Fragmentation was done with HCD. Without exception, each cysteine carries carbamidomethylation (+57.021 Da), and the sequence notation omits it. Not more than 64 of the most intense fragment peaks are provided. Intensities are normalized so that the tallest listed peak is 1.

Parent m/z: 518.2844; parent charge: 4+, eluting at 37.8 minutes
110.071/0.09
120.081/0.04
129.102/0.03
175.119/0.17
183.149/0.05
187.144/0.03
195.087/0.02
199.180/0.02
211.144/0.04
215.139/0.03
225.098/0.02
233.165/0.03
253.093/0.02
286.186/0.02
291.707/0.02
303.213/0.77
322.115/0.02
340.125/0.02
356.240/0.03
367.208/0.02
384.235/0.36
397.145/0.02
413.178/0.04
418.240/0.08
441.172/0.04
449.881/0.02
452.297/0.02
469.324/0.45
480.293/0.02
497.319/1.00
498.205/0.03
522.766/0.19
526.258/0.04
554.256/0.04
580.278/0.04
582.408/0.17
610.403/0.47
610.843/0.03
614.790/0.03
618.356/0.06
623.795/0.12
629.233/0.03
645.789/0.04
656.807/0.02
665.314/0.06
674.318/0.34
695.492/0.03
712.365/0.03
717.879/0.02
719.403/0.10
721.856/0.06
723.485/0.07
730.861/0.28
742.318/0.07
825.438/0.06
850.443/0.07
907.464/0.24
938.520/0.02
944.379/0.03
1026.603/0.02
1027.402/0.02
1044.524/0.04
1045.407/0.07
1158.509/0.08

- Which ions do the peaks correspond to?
  b4 at 497.319, y2 at 303.213, b5 at 610.403, a4 at 469.324, b3 at 384.235, y12^2+ at 674.318, y13^2+ at 730.861, y8 at 907.464, y9^2+ at 522.766, y1 at 175.119, a5 at 582.408, y11^2+ at 623.795, y6 at 719.403, immonium H at 110.071, y3 at 418.240, b6 at 723.485, y7 at 850.443, y13-H2O^2+ at 721.856, y12-H2O^2+ at 665.314, y5 at 618.356, y9 at 1044.524, internal TSDH at 441.172, y10^2+ at 580.278, b11^2+ at 610.843, a6 at 695.492, y11-H2O^2+ at 614.790, internal IT-CO at 187.144, a3 at 356.240, internal IT at 215.139, internal HG at 195.087, internal DH at 253.093, b13-H2O^2+ at 717.879, y2-NH3 at 286.186, y12^3+ at 449.881, internal SDH at 340.125, b3-NH3 at 367.208, internal SDHG at 397.145, b4-NH3 at 480.293, internal SDH-H2O at 322.115, internal DH-CO at 225.098

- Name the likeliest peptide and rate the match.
  RLNLIITSDHGMTTVDKR
Match confidence: almost certain

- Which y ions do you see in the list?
  y1, y2, y3, y5, y6, y7, y8, y9, y10, y11, y12 and y13.

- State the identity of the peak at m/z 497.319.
  Peak m/z 497.319 -> b4: the first 4 residues (RLNL), charge 1+.

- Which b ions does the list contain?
  b3, b4, b5, b6 and b11.